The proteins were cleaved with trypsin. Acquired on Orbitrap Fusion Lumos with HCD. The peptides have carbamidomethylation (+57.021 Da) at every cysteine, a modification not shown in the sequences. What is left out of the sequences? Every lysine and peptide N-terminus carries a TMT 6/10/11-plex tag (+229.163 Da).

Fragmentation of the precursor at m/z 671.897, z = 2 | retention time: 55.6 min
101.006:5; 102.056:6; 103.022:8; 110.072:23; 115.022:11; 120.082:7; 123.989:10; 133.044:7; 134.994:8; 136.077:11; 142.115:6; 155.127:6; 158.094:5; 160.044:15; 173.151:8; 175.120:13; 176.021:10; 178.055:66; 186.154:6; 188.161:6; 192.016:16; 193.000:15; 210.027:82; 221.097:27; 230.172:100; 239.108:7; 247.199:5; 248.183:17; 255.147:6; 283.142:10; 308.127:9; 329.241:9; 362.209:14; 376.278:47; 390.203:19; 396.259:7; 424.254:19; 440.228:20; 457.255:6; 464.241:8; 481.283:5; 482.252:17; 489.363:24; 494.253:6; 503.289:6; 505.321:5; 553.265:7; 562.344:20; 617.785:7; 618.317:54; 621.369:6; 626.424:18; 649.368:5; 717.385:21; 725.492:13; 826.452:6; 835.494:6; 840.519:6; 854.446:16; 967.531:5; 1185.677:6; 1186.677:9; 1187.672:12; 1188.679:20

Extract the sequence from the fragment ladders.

For the precursor at m/z 671.897 in charge state 2+, the neutral mass is 1341.779 Da.

y series, read from the C-terminus, starting from water plus a proton (19.018):
y1 376.278: +357.260 = K(+229.16)
y2 489.363: +113.085 = L/I
y3 626.424: +137.061 = H
y4 725.492: +99.068 = V
y5 840.519: +115.027 = D
MH+ minus the last y ion: 502.27 = a mass that would fit C(+57.02) + L/I, or S + W, after taking off the terminal +229.16

Stepping through the b ions from the N-terminus, beginning from a proton (1.007):
b1 390.203: +389.196 = C(+57.02) with the terminal +229.16
b2 503.289: +113.086 = L/I
b3 618.317: +115.028 = D
b4 717.385: +99.068 = V
b5 854.446: +137.061 = H
b6 967.531: +113.085 = L/I
(MH+ - H2O) less the final b ion: 357.25 = K(+229.16)

The peptide CIDVHLK is the match, with a theoretical mass of 1341.784 Da. The mass differences alone cannot distinguish L from I.

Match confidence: very high
Annotated peaks: 110.072 -> immonium H | 133.044 -> immonium C(cam) | 230.172 -> intact tag | 362.209 -> a1 | 376.278 -> y1 | 390.203 -> b1 | 489.363 -> y2 | 503.289 -> b2 | 618.317 -> b3 | 626.424 -> y3 | 717.385 -> b4 | 725.492 -> y4 | 826.452 -> a5 | 840.519 -> y5 | 854.446 -> b5 | 967.531 -> b6